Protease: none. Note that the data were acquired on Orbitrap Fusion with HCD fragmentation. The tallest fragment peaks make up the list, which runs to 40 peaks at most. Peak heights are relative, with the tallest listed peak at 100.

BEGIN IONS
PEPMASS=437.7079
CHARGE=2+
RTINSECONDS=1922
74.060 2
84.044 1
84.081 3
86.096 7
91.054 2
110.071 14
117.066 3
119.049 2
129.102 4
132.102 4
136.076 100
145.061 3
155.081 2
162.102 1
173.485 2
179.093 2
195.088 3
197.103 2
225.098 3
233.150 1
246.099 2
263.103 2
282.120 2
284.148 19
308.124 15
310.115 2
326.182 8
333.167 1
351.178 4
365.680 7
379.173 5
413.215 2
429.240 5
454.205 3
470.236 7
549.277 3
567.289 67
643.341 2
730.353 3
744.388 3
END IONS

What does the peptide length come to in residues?
Number of residues: 9.

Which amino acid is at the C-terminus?
Leucine or isoleucine, L/I.

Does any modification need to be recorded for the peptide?
Nope.

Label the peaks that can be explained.
132.102 = y1 | 326.182 = y3 | 413.215 = y4 | 470.236 = y5 | 567.289 = y6 | 284.148 = y6++ | 730.353 = y7 | 365.680 = y7++ | 145.061 = b2 | 308.124 = b3 | 549.277 = y6-H2O | 117.066 = a2 | 155.081 = PG internal | 195.088 = HG internal | 197.103 = SH-CO internal | 225.098 = SH internal | 282.120 = GSH internal | 379.173 = PGSH internal | 86.096 = imm L/I | 110.071 = imm H | 136.076 = imm Y

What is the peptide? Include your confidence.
{"SGYPGSHGI": "very strong"}

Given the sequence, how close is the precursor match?
The calculated value is m/z 437.7063, and the resulting error is +3.6 ppm.

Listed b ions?
b2 and b3.

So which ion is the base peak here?
Ion imm Y is the peak at m/z 136.076: the immonium ion of tyrosine.

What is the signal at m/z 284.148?
At m/z 284.148 the ion is y6++, which denotes the last 6 residues (PGSHGI), charge 2+.